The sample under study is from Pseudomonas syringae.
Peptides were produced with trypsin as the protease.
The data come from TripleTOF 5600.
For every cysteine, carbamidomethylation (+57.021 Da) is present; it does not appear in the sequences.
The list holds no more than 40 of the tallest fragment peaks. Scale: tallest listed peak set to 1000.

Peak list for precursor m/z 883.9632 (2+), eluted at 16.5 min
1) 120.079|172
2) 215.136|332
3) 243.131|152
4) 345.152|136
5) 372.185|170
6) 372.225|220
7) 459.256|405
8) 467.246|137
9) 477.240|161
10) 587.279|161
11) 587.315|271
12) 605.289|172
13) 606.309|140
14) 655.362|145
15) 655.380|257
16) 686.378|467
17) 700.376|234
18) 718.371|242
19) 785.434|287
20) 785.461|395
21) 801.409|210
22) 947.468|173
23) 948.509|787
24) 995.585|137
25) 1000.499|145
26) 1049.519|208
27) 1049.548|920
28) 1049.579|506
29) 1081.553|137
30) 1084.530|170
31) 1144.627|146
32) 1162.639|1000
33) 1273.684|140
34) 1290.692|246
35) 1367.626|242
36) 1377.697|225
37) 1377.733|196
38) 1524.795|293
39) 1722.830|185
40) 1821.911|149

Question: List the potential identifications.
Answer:
  EIFSQLTYVVQSGPAK [highly likely, 90%]

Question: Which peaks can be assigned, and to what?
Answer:
120.08  immonium F
215.14  a2+
243.13  b2+
372.19  b3-H2O+
372.23  y4+
459.26  y5+
477.24  b4+
587.28  b5-H2O+
587.32  y6+
605.29  b5+
686.38  y7+
700.38  b6-H2O+
718.37  b6+
785.46  y8+
801.41  b7-H2O+
948.51  y9+
1049.55  y10+
1081.55  b9+
1144.63  y11-H2O+
1162.64  y11+
1273.68  y12-NH3+
1290.69  y12+
1377.70  b12-H2O+
1377.73  y13+
1524.80  y14+

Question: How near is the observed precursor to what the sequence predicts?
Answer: m/z (calc) = 883.9698; error = -7.5 ppm.

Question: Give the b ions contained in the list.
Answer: b2, b4, b5, b6 and b9.

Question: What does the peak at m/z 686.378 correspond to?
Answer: Ion y7+ is the peak at m/z 686.378: the last 7 residues (VQSGPAK), charge 1+.